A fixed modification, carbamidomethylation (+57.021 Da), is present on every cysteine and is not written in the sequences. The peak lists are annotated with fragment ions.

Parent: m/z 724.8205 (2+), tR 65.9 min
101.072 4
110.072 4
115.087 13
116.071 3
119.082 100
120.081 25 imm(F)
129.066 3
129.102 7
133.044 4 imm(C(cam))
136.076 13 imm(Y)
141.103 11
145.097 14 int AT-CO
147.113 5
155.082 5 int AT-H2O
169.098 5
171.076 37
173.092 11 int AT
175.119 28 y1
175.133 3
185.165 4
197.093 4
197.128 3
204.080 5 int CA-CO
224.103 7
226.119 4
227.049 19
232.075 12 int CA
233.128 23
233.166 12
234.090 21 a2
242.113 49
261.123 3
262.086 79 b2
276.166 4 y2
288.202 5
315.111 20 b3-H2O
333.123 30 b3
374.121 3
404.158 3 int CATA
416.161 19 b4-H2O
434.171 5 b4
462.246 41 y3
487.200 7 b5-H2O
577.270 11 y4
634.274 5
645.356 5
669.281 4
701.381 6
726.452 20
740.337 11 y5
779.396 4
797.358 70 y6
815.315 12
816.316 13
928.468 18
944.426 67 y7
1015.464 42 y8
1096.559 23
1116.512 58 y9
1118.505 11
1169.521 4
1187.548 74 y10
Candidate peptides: {"TCATAFGYDWTR": "secure, 99%"}
Elemental formula: C64H89N17O20S; Explained intensity: 60%; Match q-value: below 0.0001; Protein match: Metal-dependent carboxypeptidase (Pden_3700, A1B8C3); Residues: 206-217; Species: Paracoccus denitrificans

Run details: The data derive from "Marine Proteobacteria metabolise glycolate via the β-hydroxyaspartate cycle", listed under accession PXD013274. The sample derives from Paracoccus denitrificans PD1222. Recorded for this sample: strain: PD1222; material: cells; time: mid-exponential phase; extract: SDS lysate, tryptic peptides (SP3). Proteolysis was carried out with trypsin. Recorded on Q Exactive.